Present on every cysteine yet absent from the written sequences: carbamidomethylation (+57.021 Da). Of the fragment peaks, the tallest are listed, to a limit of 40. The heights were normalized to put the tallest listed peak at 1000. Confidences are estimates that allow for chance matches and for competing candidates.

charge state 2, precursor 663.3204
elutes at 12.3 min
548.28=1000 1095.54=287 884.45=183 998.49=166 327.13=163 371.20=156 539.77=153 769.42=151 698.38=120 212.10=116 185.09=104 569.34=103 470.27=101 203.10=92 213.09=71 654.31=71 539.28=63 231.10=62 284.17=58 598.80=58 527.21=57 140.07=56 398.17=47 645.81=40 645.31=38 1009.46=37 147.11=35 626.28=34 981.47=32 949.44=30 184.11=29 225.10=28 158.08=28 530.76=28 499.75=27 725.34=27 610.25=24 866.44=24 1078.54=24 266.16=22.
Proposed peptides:
* ETPNDAEVVSHK (almost certain)
Modifications: none | Precursor error: +0.3 ppm | Protein match: Proline--tRNA ligase (proS, Q9KTM7) | Protein's organism: Vibrio cholerae | Measured neutral mass: 1324.626 Da | Order taken from the database: none
Assigned peaks: 147.11: y1, 284.17: y2, 371.20: y3, 470.27: y4, 569.34: y5, 698.38: y6, 769.42: y7, 884.45: y8, 998.49: y9, 499.75: y9^2, 1095.54: y10, 548.28: y10^2, 598.80: y11^2, 231.10: b2, 266.16: y2-18, 866.44: y8-18, 981.47: y9-17, 539.77: y10-17^2, 213.09: b2-18, 610.25: b6-18, 203.10: a2, 654.31: p-18^2, 184.11: int. PN-28, 212.10: int. PN, 225.10: int. SH, 327.13: int. PND, 398.17: int. PNDA, 527.21: int. PNDAE, 626.28: int. PNDAEV

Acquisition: Biological source: Vibrio cholerae O1 biovar El Tor str. N16961. Sample conditions: strain: N16961; material: membrane fraction; fraction: gel band 10. Proteins were cut into peptides with trypsin. Source instrument: Orbitrap Fusion Lumos.